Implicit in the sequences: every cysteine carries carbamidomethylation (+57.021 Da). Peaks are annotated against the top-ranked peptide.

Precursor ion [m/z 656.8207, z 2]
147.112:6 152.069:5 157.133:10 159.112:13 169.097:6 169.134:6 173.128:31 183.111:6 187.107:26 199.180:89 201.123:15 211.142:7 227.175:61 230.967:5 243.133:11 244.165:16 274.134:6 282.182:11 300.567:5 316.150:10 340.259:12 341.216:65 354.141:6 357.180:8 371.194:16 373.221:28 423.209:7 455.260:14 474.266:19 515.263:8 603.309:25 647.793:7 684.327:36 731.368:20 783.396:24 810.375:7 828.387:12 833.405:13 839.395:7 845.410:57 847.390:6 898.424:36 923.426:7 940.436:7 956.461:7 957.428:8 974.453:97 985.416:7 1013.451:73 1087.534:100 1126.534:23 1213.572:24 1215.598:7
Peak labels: 147.112 = y1, 244.165 = y2, 341.216 = y3, 455.260 = y4, 684.327 = y6, 783.396 = y7, 898.424 = y8, 1013.451 = y9, 1126.534 = y10, 1213.572 = y11, 187.107 = b2, 169.097 = b2-H2O, 282.182 = b3-H2O, 159.112 = a2, 316.150 = internal-SLD
Call: VSLDDVNDNPPK
Estimated confidence: almost certain
Modifications: none; Formula: C55H89N15O22; Monoisotopic mass: 1311.6307 Da; Precursor error: -2.9 ppm; Explained intensity: 34%; Backbone bonds with an ion: 10 of 11; Measured neutral mass: 1311.627 Da; Order not fixed by the main ion series: N7-D8

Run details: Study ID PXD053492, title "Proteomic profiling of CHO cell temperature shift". Taxon: Cricetulus griseus. Recorded for this sample: strain: CHO-K1 (monoclonal antibody producing); material: cells; medium: SFM-II; treatment: temperature shift to 31 °C. Protein cleavage by trypsin. The instrument was Orbitrap Eclipse, and the fragmentation method was HCD.